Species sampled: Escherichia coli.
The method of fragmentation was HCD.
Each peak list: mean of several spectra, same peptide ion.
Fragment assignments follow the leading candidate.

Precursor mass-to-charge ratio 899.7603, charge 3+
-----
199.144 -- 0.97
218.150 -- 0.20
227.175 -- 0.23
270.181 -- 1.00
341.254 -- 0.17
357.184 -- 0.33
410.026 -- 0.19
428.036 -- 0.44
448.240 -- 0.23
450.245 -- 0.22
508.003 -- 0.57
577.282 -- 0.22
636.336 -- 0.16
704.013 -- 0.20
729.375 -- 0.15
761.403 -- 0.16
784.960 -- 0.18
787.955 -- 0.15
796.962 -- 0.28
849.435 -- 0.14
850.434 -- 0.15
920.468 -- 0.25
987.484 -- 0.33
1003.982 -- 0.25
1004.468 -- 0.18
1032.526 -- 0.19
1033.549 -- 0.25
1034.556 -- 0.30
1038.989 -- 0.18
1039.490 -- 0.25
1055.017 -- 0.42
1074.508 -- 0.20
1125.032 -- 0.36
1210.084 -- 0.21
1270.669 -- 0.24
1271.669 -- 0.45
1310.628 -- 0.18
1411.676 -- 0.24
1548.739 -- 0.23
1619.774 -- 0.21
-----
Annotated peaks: y2 +AK = 218.150; y4 +TE = 448.240; y5 +E = 577.282; y7 +AI = 761.403; y10 +AAE = 1032.526; y12 +FM = 1310.628; y13 +T = 1411.676; y14 +H = 1548.739; y15 +A = 1619.774; y19++ = 987.484; y20++ +C = 1038.989; y21++ +A = 1074.508; b2 +VV = 199.144; b3 +A = 270.181; y20++ iso1 = 1039.490
Rank 1: VVAVT[Phospho]ACPTGVAHTFMAAEAIETEAK
P(correct): 99%
Molecular formula: C114H186N29O40PS2; Explained intensity: 43%; Backbone bonds with an ion: 14 of 25; Organism: Escherichia coli; Order not shown by the fragments: V4-T5, P8-V11, F15-M16, A17-E19, A20-I21, T23-E24, A25-K26